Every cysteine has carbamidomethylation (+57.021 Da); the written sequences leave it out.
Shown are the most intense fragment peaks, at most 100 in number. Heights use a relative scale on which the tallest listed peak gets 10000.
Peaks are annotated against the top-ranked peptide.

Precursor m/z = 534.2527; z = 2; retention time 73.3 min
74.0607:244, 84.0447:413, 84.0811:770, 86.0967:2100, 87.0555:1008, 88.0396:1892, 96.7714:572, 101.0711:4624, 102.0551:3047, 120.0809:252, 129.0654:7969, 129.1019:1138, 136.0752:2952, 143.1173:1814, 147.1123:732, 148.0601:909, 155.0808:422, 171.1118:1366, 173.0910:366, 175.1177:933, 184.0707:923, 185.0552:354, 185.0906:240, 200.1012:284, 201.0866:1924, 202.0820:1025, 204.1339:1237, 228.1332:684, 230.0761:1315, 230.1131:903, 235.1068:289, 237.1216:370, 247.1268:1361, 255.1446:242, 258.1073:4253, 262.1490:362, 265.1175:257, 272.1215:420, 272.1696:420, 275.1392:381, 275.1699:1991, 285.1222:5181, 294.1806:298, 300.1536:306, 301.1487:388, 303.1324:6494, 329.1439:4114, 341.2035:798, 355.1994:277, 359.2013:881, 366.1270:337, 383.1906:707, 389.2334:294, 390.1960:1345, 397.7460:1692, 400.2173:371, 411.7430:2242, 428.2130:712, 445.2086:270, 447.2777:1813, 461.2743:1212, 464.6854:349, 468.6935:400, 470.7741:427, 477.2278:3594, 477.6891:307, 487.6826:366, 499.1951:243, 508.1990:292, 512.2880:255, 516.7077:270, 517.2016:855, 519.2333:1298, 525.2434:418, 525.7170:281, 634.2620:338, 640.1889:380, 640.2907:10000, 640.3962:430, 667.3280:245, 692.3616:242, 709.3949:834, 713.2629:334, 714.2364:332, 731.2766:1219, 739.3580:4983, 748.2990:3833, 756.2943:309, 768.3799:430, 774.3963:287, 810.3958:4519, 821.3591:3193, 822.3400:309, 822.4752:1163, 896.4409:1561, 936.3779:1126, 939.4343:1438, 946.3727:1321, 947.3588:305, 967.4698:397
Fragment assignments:
y1 +K 147.1123
y2 +G 204.1339
y3 +A 275.1699
y4 +D 390.1960
y5 +S 477.2278
y6 +Y 640.2907
y7 +V 739.3580
y8 +A 810.3958
y9 +E 939.4343
b2 +GA 129.0654
b3 +E 258.1073
b4 +A 329.1439
b5 +V 428.2130
y1-H2O 129.1019
a2 101.0711
a3 230.1131
a4 301.1487
a5 400.2173
prec-H2O++ 525.2434
int(AV-CO) 143.1173
int(AV) 171.1118
int(AE-CO) 173.0910
int(AE) 201.0866
int(AEA) 272.1215
int(EAV) 300.1536
int(YSD) 366.1270
immonium E-H2O 84.0447
immonium K-NH3 84.0811
immonium D 88.0396
immonium E 102.0551
immonium Y 136.0752
Likeliest peptide: GAEAVYSDAGK
Confidence: 0.99
Chemical formula: C45H70N12O18
Theoretical neutral mass: 1066.4931 Da
Error: -2.1 ppm
Share of listed intensity explained: 54%
Order taken from the database: G1-A2

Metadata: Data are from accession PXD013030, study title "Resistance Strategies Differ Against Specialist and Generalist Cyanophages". The sample: organism: Synechococcus; treatment: cyanophage infection. Enzyme used for proteolysis: trypsin. Tandem mass spectra were obtained on Q Exactive by means of HCD fragmentation.